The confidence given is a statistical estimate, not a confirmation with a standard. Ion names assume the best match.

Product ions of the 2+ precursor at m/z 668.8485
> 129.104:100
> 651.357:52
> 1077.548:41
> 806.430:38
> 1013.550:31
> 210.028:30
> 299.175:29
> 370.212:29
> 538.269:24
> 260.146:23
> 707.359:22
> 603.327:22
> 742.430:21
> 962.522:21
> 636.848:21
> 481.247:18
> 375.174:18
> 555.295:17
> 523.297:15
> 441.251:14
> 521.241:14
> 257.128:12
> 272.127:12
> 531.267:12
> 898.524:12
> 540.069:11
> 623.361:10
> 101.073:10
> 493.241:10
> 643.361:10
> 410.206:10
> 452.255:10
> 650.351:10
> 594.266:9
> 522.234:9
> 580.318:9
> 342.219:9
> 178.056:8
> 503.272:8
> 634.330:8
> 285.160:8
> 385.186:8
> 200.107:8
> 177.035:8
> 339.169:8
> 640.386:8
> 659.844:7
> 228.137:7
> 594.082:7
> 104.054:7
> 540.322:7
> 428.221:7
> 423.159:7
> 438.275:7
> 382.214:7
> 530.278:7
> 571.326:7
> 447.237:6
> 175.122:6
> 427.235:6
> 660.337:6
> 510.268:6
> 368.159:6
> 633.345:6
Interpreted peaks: 175.122 = y1 | 447.237 = y4 | 707.359 = y6 | 806.430 = y7 | 962.522 = y9 | 1077.548 = y10 | 603.327 = y11++ | 260.146 = b2 | 375.174 = b3 | 531.267 = b5 | 538.269 = b10++ | 643.361 = y6-CH4SO | 742.430 = y7-CH4SO | 898.524 = y9-CH4SO | 1013.550 = y10-CH4SO | 530.278 = y10-H2O++ | 571.326 = y11-CH4SO++ | 503.272 = a5 | 636.848 = prec-CH4SO++ | 659.844 = prec-H2O++ | 660.337 = prec-NH3++ | 272.127 = int(DGV) | 104.054 = immonium M
Proposed peptides:
- MKDGVVIM(+15.99)NASR | high
Formula: C54H97N17O18S2
Mass error: +13.9 ppm
Backbone bonds with an ion: 8 of 11
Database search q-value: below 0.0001
Observed mass: 1335.682 Da

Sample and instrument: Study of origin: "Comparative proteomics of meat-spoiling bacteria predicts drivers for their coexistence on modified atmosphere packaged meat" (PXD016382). Recorded for this sample: material: bacterial cells; medium: meat simulation medium; time: exponential growth phase. The protein sample was treated with trypsin for digestion. Mass spectrometer Q Exactive HF-X, fragmentation HCD.